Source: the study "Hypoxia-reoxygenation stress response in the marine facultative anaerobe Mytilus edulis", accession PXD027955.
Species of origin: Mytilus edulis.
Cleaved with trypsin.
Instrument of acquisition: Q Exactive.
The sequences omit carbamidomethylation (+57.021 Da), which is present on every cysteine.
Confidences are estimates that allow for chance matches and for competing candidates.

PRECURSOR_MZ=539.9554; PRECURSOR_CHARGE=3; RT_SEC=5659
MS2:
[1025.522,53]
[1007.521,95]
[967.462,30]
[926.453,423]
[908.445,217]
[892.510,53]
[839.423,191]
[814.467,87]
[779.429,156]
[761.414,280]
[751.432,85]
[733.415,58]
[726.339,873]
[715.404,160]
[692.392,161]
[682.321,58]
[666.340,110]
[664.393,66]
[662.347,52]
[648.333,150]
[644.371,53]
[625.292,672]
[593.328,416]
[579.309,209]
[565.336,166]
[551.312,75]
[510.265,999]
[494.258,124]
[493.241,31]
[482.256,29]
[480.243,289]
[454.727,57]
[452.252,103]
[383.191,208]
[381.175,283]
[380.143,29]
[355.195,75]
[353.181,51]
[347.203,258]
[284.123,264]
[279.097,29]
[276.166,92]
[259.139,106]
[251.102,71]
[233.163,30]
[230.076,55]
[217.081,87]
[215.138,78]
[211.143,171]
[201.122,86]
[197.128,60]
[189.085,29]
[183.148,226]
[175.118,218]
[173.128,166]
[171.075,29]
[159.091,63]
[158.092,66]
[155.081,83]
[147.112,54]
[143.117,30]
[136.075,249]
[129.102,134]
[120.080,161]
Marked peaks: 175.118 (y_1) | 276.166 (y_2) | 347.203 (y_3) | 510.265 (y_4) | 625.292 (y_5) | 726.339 (y_6) | 839.423 (y_7) | 926.453 (y_8) | 1025.522 (y_9) | 211.143 (b_2) | 494.258 (b_5) | 593.328 (b_6) | 692.392 (b_7) | 779.429 (b_8) | 892.510 (b_9) | 158.092 (y_1-NH3) | 259.139 (y_2-NH3) | 493.241 (y_4-NH3) | 908.445 (y_8-H2O) | 454.727 (y_8-H2O++) | 761.414 (b_8-H2O) | 183.148 (a_2) | 565.336 (a_6) | 751.432 (a_8) | 155.081 (int(PG)) | 173.128 (int(SL-CO)) | 189.085 (int(TD-CO)) | 197.128 (int(LT-H2O)) | 201.122 (int(SL)) | 215.138 (int(LT)) | 217.081 (int(TD)) | 251.102 (int(DY-CO)) | 279.097 (int(DY)) | 284.123 (int(PGE)) | 380.143 (int(TDY)) | 381.175 (int(PPGE)) | 383.191 (int(PGEV)) | 480.243 (int(PPGEV)) | 482.256 (int(PGEVV)) | 579.309 (int(PPGEVV)) | 136.075 (immonium Y)
Possible sequences:
1. LPPGEVVSLTDYATR (0.99)
Elemental formula: C72H116N18O24
Calculated monoisotopic mass: 1616.8410 Da
Mass error: +2.1 ppm
Protein's organism: Mytilus edulis
Neutral mass: 1616.844 Da